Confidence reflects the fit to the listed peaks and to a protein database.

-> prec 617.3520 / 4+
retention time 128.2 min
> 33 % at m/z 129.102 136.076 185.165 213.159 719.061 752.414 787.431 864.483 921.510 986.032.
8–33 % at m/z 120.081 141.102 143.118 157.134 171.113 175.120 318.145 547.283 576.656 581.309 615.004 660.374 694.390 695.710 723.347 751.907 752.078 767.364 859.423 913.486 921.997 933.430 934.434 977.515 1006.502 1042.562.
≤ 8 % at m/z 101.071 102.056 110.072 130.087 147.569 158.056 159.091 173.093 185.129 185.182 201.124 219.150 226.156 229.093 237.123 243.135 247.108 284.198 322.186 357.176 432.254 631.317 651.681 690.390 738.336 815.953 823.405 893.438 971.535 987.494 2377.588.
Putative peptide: VIVAIENPKDIIVQSARPYGQR
Certainty: very high, 99%
Formula: C110H184N32O32
Precursor mass error: +1.4 ppm
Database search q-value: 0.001
Measured neutral mass: 2465.379 Da
Order taken from the database: V1-I2, V13-Q21
Peak annotations: 101.071 immonium Q; 102.056 immonium E; 136.076 immonium Y; 143.118 internal VA-28; 157.134 internal AI-28; 171.113 internal VA; 175.120 y1; 185.129 internal AI; 185.165 a2; 213.159 b2; 226.156 internal PK; 243.135 internal IE; 284.198 internal IVA; 318.145 internal PYG; 357.176 internal IEN; 576.656 y15(3+); 581.309 y10(2+); 694.390 y12(2+); 719.061 y19(3+); 751.907 y13(2+); 752.078 y20(3+); 752.414 y20(3+) iso1; 815.953 y14(2+); 864.483 y15(2+); 921.510 y16(2+); 977.515 y17-17(2+); 986.032 y17(2+); 1042.562 y18(2+)

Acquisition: The digesting enzyme was trypsin. Spectra from Q Exactive.